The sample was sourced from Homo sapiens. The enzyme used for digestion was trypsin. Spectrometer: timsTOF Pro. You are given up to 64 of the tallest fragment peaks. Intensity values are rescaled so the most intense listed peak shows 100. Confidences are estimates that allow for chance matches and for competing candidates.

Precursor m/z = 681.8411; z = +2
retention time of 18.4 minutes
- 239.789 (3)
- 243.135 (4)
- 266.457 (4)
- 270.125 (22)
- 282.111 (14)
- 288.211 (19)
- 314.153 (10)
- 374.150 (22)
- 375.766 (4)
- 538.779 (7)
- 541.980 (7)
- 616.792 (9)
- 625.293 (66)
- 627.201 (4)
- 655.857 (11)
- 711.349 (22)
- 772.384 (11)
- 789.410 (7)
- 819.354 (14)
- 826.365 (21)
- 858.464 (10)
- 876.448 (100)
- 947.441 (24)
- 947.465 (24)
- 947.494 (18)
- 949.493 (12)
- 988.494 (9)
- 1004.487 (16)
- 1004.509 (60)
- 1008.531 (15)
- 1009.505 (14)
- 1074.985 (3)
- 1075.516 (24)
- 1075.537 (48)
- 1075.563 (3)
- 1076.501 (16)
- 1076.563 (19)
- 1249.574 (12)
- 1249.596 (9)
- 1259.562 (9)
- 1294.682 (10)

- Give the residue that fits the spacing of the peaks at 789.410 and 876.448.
  The difference is 87.038, which corresponds to serine (S), residue mass 87.032.

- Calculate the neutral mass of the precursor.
  With 1.00728 as the proton mass, (m/z − 1.00728) × 2 = 1361.668 Da.

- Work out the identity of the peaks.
  y6	789.410
y7	876.448
y8	947.465
y9	1004.509
y10	1075.537
y11	1249.574
y11(2+)	625.293
y6-17	772.384
y11-17(2+)	616.792
b2-18	270.125
internal-C(+71.04)AGA	374.150

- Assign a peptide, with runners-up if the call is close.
  LC(+71.04)AGASEDIREK
P(correct): 99%

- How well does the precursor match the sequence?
  The calculated m/z is 681.8377, so the error is +4.9 ppm.

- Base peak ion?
  What appears at m/z 876.448 is y7, namely the last 7 residues (SEDIREK), charge 1+.

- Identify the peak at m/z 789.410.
  The ion y6 gives the peak at m/z 789.410; it corresponds to the last 6 residues (EDIREK), charge 1+.

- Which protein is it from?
  Unconventional myosin-VI (MYO6, Q9UM54), residues 251 to 262.